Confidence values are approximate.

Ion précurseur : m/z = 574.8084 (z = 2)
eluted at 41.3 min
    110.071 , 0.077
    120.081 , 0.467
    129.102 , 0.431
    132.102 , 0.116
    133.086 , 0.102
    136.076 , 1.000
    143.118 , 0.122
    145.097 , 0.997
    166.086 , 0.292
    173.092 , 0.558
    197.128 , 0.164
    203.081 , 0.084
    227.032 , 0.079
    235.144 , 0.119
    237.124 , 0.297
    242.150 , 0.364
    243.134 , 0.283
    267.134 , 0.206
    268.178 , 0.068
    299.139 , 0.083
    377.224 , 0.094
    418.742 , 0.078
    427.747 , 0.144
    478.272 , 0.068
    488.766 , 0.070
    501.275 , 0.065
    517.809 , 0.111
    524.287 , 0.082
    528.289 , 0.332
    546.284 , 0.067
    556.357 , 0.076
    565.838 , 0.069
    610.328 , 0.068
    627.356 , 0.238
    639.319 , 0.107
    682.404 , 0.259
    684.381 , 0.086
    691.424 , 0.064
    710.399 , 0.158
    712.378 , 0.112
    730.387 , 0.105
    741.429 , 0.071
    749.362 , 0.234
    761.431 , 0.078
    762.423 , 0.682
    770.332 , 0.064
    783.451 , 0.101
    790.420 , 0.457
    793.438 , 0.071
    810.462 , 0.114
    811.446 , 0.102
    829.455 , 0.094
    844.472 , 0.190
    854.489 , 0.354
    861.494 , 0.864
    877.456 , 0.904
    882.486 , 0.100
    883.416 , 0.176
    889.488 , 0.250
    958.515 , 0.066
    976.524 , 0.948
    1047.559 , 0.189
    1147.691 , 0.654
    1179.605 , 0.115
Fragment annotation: 166.086 y1, 267.134 y2, 749.362 y5, 877.456 y6, 976.524 y7, 488.766 y7^2+, 1047.559 y8, 524.287 y8^2+, 173.092 b2, 556.357 b5, 882.486 b7, 958.515 y7-H2O, 145.097 a2, 854.489 a7, 120.081 imm. F, 136.076 imm. Y
Matches:
* TAVKRYYTF	secure
Error: -0.3 ppm
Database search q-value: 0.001
Protein match: Macrophage-expressed gene 1 protein (MPEG1, Q2M385)
Protein positions: 336-344
Order not fixed by the main ion series: none

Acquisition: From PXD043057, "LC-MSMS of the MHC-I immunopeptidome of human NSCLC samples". Source organism: Homo sapiens. Experimental condition: material: lung tumor tissue; clinical group: non-small cell lung carcinoma; extract: MHC class I immunoprecipitation (W6/32), eluted peptides. Digestion enzyme: none used. The instrument was orbitrap.